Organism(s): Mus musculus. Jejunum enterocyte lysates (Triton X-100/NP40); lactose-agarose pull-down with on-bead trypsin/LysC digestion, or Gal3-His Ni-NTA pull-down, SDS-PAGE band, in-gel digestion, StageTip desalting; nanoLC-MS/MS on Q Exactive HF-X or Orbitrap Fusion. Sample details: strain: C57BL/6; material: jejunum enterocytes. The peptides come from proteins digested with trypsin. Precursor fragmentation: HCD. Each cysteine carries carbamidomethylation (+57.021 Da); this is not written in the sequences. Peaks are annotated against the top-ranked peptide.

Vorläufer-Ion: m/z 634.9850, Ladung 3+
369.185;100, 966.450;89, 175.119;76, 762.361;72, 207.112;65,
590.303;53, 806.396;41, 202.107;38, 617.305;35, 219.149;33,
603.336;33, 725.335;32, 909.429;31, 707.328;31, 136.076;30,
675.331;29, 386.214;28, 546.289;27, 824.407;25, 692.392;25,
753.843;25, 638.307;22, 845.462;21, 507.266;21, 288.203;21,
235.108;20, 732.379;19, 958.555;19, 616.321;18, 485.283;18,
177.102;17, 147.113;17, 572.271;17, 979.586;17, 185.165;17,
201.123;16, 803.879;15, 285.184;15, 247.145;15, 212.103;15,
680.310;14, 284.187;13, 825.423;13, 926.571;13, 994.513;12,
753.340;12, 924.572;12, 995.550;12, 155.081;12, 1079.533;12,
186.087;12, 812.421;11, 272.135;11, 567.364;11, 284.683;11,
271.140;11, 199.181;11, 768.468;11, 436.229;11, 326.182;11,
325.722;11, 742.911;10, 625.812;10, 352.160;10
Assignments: y1 +R at 175.119 | y2 +I at 288.203 | y4 +EE at 546.289 | y5 +E at 675.331 | y6 +S at 762.361 | y7 +F at 909.429 | y8 +G at 966.450 | y9 +I at 1079.533 | b4 at 436.229 | b5 +A at 507.266 | b6 +M at 638.307 | b7 +S at 725.335 | b8 +V at 824.407 | b10 +IG at 994.513 | b7-H2O at 707.328 | b8-H2O at 806.396
Proposed peptide: AVQHAMSVIGFSEEEIR - almost certain
Modifications: none
Elemental formula: C82H131N23O27S
Precursor error: +1.4 ppm
Explained intensity: 36%
Backbone bonds with an ion: 12 of 16
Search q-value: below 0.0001
Observed mass: 1901.933 Da